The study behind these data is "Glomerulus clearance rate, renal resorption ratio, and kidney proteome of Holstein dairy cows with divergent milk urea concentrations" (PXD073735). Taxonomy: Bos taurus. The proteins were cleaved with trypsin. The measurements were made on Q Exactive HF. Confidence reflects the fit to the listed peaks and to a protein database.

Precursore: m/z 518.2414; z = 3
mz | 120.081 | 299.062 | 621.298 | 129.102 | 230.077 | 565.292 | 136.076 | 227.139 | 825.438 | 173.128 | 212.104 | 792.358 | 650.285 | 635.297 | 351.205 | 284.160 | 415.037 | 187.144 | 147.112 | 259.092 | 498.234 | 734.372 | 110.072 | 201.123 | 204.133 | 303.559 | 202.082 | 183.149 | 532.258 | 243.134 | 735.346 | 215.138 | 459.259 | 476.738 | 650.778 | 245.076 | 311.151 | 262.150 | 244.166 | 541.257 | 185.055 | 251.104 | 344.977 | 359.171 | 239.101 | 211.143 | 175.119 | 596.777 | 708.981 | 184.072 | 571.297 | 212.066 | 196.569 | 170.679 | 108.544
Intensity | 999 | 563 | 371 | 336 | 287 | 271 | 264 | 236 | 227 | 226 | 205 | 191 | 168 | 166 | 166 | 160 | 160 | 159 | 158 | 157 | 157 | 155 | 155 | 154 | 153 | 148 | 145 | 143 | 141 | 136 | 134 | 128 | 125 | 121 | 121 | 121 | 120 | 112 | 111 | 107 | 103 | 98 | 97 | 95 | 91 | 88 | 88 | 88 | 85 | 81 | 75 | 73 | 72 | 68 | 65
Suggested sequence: NDLEEAFVHFM[+15.9949]GK (firm)
Modifications: oxidation on M11 | Elemental formula: C69H101N17O22S | Calculated monoisotopic mass: 1551.7028 Da | Precursor mass error: -0.3 ppm | Bond coverage: 8 of 12 | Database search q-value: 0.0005 | From protein: ADP-dependent glucokinase (ADPGK, A2VE47) | Residues: 113-125 | Taxon: Bos taurus | Stretches of unproven order: N1-D2, L3-E4, A6-F7, F10-M11
Assignments: 147.112 is y1 +K, 204.133 is y2 +G, 498.234 is y4 +FM[+15.9949], 635.297 is y5 +H, 734.372 is y6 +V, 476.738 is y8^2 +AF, 541.257 is y9^2 +E, 230.077 is b2 +ND, 129.102 is y1-H2O, 571.297 is y5-CH4SO, 359.171 is y6-NH3^2, 532.258 is y9-H2O^2, 596.777 is y10-H2O^2, 212.066 is b2-H2O, 202.082 is a2, 110.072 is Imm-H, 120.081 is Imm-F